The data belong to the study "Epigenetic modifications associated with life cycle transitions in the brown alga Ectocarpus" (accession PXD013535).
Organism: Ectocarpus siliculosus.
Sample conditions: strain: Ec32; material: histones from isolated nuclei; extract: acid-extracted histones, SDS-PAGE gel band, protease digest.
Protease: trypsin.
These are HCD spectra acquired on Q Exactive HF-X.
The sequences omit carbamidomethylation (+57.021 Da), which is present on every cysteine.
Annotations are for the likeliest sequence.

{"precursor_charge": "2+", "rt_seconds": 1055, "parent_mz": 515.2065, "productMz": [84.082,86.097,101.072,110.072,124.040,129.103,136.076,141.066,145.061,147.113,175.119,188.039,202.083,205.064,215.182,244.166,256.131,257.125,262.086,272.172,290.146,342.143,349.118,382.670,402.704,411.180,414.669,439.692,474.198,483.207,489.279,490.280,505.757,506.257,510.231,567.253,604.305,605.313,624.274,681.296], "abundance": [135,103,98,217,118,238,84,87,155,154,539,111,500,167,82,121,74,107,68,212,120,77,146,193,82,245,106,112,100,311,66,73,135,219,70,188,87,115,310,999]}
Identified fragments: 681.30 = y7 | 175.12 = y1 | 202.08 = b3 | 483.21 = parent-CH4SO++ | 624.27 = y6 | 382.67 = y8-CH4SO++ | 567.25 = y5 | 205.06 = int GM(+15.99) | 145.06 = b2 | 349.12 = b4 | 290.15 = y2 | 414.67 = y8++ | 136.08 = immonium Y | 342.14 = b5-CH4SO | 510.23 = y4 | 262.09 = int GGM(+15.99)
Likeliest peptide: SGGM(+15.99)GGGGYDR
Conf.: 99%
PTMs: oxidation on M4
Formula: C39H60N14O17S
Protein match: W2 domain-containing protein (Esi_0163_0043, D7FM33)
Residues: 360-370
Organism: Ectocarpus siliculosus